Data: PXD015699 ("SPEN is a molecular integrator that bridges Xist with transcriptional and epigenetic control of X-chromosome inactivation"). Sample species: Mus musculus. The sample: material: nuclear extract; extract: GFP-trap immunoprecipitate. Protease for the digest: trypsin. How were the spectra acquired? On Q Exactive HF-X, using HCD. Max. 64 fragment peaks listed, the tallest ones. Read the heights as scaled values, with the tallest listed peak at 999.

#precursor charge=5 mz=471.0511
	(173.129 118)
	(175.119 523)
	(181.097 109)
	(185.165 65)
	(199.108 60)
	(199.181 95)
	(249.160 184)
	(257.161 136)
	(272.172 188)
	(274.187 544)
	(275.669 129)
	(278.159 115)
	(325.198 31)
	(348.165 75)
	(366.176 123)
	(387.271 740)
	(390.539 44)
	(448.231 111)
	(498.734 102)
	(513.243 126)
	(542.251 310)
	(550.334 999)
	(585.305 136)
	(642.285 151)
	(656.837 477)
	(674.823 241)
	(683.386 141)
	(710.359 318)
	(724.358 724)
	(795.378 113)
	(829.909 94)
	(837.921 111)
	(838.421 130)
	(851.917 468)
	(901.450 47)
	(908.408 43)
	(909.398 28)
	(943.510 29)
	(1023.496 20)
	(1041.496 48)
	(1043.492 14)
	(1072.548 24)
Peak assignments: {"y1 +R": 175.119, "y2 +V": 274.187, "y3 +I": 387.271, "y4 +Y": 550.334, "y4++": 275.669, "b8": 908.408, "b11++ +RHF": 674.823, "b12++ +V": 724.358, "b15++ +PTG": 851.917, "b16++ +V": 901.450, "y2-NH3": 257.161, "a2": 173.129, "int PT-H2O": 181.097, "int PT": 199.108}
Candidates, best first: {"LSYTGRDDRHFVPTGVYIVR": "very likely"}
Modified residues: none
Elemental formula: C106H163N31O30
Calculated mass: 2350.2182 Da
Matched intensity: 59%
Backbone bonds with an ion: 8 of 19
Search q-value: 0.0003
Species: Mus musculus
Order taken from the database: L1-D8, R9-F11, P13-G15